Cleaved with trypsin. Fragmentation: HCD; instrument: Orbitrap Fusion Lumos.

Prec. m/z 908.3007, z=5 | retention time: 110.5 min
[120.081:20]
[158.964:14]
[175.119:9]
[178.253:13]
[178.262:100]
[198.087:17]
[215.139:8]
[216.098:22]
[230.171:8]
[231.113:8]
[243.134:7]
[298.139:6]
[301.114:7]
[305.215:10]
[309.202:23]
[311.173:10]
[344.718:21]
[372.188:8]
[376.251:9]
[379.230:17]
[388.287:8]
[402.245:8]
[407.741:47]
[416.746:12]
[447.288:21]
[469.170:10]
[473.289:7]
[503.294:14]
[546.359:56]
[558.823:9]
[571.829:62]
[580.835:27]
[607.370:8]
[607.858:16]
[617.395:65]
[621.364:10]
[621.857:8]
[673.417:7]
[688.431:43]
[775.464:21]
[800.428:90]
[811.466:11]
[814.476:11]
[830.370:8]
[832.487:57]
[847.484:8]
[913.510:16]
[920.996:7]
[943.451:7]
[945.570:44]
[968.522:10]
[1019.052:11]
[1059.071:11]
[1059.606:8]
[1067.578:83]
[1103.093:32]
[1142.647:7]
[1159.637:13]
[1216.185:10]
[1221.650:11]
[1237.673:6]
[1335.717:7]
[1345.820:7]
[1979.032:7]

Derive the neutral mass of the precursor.
Neutral mass: 4536.467 Da; formula: (m/z − 1.00728) × 5.

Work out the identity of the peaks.
175.12 -> y1 +R, 402.25 -> y3 +LN, 503.29 -> y4 +T, 800.43 -> y7 +PAE, 913.51 -> y8 +I, 1345.82 -> y9 +K(+304.21), 673.42 -> y9 2+, 811.47 -> y11 2+ +FE, 968.52 -> y14 2+ +NEA, 1019.05 -> y15 2+ +T, 1067.58 -> y16 2+ +P, 1103.09 -> y17 2+ +A, 1159.64 -> y18 2+ +L, 1216.19 -> y19 2+ +L, 376.25 -> b1 +(+304.21)-A, 447.29 -> b2 +A, 546.36 -> b3 +V, 617.40 -> b4 +A, 688.43 -> b5 +A, 775.46 -> b6 +S, 832.49 -> b7 +G, 945.57 -> b8 +L, 1059.61 -> b9 +N, 1059.07 -> y16-NH3 2+, 814.48 -> b7-H2O, 1142.65 -> b10-H2O, 198.09 -> int NT-H2O, 215.14 -> int TL, 216.10 -> int NT, 243.13 -> int LE, 298.14 -> int PAE, 301.11 -> int DGQ, 372.19 -> int SGLN, 120.08 -> immonium F, 305.22 -> whole tag

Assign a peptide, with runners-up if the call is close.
{"(+304.21)-AAVAASGLNTVLEGDGQFTLLAPTNEAFEK(+304.21)IPAETLNR": "90%"}

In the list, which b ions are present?
b1, b2, b3, b4, b5, b6, b7, b8 and b9.

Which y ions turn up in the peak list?
y1, y3, y4, y7, y8, y9, y11, y14, y15, y16, y17, y18 and y19.

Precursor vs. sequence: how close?
The calculated m/z equals 908.2945; accordingly, the error equals +6.8 ppm.

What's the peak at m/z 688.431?
Assignment for m/z 688.431: b5, i.e. the first 5 residues (AAVAA), charge 1+.